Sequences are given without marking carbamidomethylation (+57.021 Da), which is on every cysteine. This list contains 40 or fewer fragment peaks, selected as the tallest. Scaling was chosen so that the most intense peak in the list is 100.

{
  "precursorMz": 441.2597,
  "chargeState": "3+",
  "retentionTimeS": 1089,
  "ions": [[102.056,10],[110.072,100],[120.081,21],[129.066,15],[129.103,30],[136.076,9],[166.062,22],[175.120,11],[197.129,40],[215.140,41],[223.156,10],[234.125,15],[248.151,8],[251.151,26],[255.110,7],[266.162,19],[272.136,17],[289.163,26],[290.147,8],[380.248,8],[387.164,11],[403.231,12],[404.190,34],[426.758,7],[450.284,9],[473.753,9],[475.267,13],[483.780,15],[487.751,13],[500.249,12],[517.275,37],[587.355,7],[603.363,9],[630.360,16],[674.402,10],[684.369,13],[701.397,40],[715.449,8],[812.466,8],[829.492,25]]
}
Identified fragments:
289.163	y2
404.190	y3
517.275	y4
630.360	y5
701.397	y6
829.492	y7
483.780	y8²⁺
272.136	y2-NH3
387.164	y3-NH3
500.249	y4-NH3
684.369	y6-NH3
812.466	y7-NH3
475.267	b4-H2O
603.363	b5-H2O
674.402	b6-H2O
102.056	a1
215.140	a2
223.156	internal IH-CO
251.151	internal IH
266.162	internal HK
450.284	internal IHKA
110.072	immonium H
Sequences that fit: {"EIIHKALIDRN": "confident"}
Modified residues: none
Chemical formula: C58H100N18O17
Intensity explained: 67%
From protein: Tumor necrosis factor alpha-induced protein 3 (TNFAIP3, P21580)
Location: 62-72
Taxon: Homo sapiens
Neutral mass: 1320.757 Da
Residues whose order the peaks leave open: E1-I3, R10-N11

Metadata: The sample is from Homo sapiens. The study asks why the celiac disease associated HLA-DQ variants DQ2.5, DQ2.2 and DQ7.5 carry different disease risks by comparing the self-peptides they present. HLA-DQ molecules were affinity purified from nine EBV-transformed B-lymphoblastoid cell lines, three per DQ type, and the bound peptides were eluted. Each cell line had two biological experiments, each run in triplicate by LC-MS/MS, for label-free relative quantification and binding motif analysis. Recorded for this sample: strain: EBV-transformed B-lymphoblastoid cell line; material: cells; medium: RPMI with 10% fetal calf serum; extract: HLA-DQ bound peptides, anti-DQ affinity purification and acid elution; method: nano-LC C18, Q Exactive data-dependent acquisition, positive mode. For these spectra the fragmentation method was HCD.